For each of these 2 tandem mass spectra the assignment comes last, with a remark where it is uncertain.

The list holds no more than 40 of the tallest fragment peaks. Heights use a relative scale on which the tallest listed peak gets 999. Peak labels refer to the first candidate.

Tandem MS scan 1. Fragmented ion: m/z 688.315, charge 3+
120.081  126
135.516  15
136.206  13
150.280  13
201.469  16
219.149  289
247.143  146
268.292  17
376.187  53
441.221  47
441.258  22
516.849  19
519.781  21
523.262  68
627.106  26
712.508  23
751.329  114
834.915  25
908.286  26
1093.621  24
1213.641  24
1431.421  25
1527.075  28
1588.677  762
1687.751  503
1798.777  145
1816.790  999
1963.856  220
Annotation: 523.262 is y4, 751.329 is y13²⁺, 1588.677 is y14 +S, 1687.751 is y15 +V, 1816.790 is y16 +E, 1963.856 is y17 +F, 247.143 is b2 +VF, 376.187 is b3 +E, 1798.777 is y16-H2O, 219.149 is a2, 120.081 is F immonium
Leading candidate: VFEVSLADLQGDEDNAYR with a sodium ion in place of a proton (+21.982 Da); the site is not settled 40% or another sequence or form 60%

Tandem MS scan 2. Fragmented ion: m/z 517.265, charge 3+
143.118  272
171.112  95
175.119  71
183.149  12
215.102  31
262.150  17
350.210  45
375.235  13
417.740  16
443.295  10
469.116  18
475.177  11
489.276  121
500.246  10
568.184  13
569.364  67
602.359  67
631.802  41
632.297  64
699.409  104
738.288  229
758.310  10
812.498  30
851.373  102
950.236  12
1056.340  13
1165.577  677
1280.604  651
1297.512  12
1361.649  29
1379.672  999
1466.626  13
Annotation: 175.119 is y1 +R, 262.150 is y2 +S, 375.235 is y3 +I, 489.276 is y4 +N, 602.359 is y5 +L, 699.409 is y6 +P, 350.210 is y6²⁺, 812.498 is y7 +L, 1165.577 is y10 +SE[Cation:Na]D, 1280.604 is y11 +D, 1379.672 is y12 +V, 171.112 is b2 +GI, 738.288 is b7, 851.373 is b8 +L, 631.802 is y11-H2O²⁺, 632.297 is y11-NH3²⁺, 143.118 is a2, 215.102 is VD internal, 469.116 is DSE[Cation:Na]D internal
Leading candidate: GIVDSEDLPLNISR with a sodium ion in place of a proton (+21.982 Da); the site is not settled 90%

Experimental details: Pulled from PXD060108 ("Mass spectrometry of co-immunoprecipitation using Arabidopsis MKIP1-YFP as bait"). Sample source (organism): Arabidopsis thaliana. Co-immunoprecipitation with anti-YFP beads coupled to shotgun proteomics was used to identify proteins bound to the plastid protein MKIP1 in Arabidopsis lines expressing MKIP1-YFP, with untransformed wild-type (Col-0) plants as controls. Three independent experiments with multiple replicate plants were analysed separately. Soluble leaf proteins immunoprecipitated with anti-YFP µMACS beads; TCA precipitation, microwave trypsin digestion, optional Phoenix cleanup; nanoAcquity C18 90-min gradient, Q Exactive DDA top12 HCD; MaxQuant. Peptides were generated by digestion with trypsin. Instrument used: Q Exactive. These are deconvoluted peaks, so an ion of higher charge, the precursor included, can appear at its 1+ m/z.